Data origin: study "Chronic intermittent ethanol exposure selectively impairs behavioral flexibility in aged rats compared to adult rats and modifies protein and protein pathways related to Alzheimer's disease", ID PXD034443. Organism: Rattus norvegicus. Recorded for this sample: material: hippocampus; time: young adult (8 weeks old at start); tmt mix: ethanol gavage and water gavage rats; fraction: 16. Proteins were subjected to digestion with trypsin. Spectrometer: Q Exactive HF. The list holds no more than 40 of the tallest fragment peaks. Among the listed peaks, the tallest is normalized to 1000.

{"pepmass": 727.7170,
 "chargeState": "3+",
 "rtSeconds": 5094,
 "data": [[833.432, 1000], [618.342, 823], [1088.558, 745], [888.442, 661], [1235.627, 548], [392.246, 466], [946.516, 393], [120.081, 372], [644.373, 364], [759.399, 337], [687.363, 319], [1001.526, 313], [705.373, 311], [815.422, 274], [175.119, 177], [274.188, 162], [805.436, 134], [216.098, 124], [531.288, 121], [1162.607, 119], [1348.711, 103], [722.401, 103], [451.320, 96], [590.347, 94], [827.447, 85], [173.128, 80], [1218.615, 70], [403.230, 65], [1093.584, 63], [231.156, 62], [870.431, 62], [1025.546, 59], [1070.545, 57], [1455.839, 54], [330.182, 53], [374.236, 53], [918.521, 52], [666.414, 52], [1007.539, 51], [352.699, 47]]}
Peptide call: (tmtpro)-SPESQLFSIEDIQEVR (almost certain)
Elemental formula: C89[13C]7H154N22[15N]2O33; Calculated monoisotopic mass: 2180.1286 Da; Backbone bonds with an ion: 14 of 15; Protein's organism: Rattus norvegicus; Residues the ladder does not order: P2-E3
Labelled peaks: 833.432 b5, 618.342 b3, 1088.558 y9, 888.442 y7, 1235.627 y10, 392.246 b1, 946.516 b6, 120.081 imm. F, 644.373 y5, 759.399 y6, 687.363 b4-18, 1001.526 y8, 705.373 b4, 815.422 b5-18, 175.119 y1, 274.188 y2, 805.436 a5, 216.098 int. SQ, 531.288 y4, 1162.607 b8-18, 1348.711 y11, 590.347 a3, 403.230 y3, 1093.584 b7, 870.431 y7-18, 1070.545 y9-18, 918.521 a6